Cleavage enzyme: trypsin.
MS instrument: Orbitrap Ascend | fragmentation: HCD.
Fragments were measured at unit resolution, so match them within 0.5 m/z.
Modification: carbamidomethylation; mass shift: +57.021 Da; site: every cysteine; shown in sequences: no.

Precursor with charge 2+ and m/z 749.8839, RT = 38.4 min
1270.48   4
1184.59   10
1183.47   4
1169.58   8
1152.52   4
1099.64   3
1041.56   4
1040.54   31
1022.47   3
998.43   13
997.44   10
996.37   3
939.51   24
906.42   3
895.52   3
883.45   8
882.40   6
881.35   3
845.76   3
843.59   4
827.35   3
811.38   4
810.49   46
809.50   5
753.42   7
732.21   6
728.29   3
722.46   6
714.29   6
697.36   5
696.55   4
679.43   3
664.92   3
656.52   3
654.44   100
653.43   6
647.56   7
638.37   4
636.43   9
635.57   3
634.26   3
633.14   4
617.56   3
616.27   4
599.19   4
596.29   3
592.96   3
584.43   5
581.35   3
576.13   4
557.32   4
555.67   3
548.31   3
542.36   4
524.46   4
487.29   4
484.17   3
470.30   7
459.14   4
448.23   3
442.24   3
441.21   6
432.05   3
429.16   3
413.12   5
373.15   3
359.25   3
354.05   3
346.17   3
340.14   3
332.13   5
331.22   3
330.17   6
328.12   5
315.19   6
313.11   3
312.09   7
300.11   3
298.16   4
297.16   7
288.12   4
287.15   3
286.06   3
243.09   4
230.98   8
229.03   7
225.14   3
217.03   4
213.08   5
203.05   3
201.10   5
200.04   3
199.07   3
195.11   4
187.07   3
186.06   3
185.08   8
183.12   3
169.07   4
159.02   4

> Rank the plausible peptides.
LDTETEGVPSTAIR(+10.01) (99%)

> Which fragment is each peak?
[(654.44, "y6+"), (810.49, "y8+"), (1040.54, "y10+"), (939.51, "y9+"), (1169.58, "y11+"), (185.08, "y1+"), (312.09, "b3-H2O+"), (470.30, "y4+"), (229.03, "b2+"), (753.42, "y7+"), (330.17, "b3+"), (441.21, "b4-H2O+"), (201.10, "a2+"), (1183.47, "b12-H2O+"), (557.32, "y5+"), (298.16, "y2+"), (811.38, "y8+ M+1"), (1041.56, "y10+ M+1"), (459.14, "b4+"), (827.35, "b8-H2O+"), (728.29, "b7-H2O+")]

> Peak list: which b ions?
b2, b3 and b4.